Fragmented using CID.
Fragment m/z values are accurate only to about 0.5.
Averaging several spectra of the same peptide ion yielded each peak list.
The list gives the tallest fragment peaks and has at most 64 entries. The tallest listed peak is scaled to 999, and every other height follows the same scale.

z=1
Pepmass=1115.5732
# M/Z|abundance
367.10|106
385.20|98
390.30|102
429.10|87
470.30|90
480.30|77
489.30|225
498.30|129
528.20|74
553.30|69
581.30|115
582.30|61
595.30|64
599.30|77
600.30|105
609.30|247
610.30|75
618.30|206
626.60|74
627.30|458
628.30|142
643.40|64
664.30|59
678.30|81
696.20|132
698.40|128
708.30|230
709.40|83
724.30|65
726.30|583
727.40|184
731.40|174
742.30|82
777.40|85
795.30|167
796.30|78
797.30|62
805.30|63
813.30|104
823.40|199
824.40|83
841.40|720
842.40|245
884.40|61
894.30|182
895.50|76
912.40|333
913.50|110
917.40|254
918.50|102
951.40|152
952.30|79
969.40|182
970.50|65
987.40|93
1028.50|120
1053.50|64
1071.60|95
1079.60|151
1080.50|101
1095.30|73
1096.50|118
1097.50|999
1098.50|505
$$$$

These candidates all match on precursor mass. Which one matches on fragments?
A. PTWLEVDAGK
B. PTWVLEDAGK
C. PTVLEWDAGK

A

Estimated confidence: 0.99
Interpreted peaks: 489.30 y5, 618.30 y6 +E, 731.40 y7 +L, 917.40 y8 +W, 385.20 b3 +PTW, 498.30 b4 +L, 627.30 b5 +E, 726.30 b6 +V, 841.40 b7 +D, 912.40 b8 +A, 969.40 b9 +G, 600.30 y6-H2O, 609.30 b5-H2O, 708.30 b6-H2O, 823.40 b7-H2O, 951.40 b9-H2O, 698.40 a6, 1097.50 precursor-H2O, 610.30 b5-H2O iso1, 628.30 b5 iso1, 709.40 b6-H2O iso1, 727.40 b6 iso1, 824.40 b7-H2O iso1, 842.40 b7 iso1, 913.50 b8 iso1, 918.50 y8 iso1, 952.30 b9-H2O iso1, 970.50 b9 iso1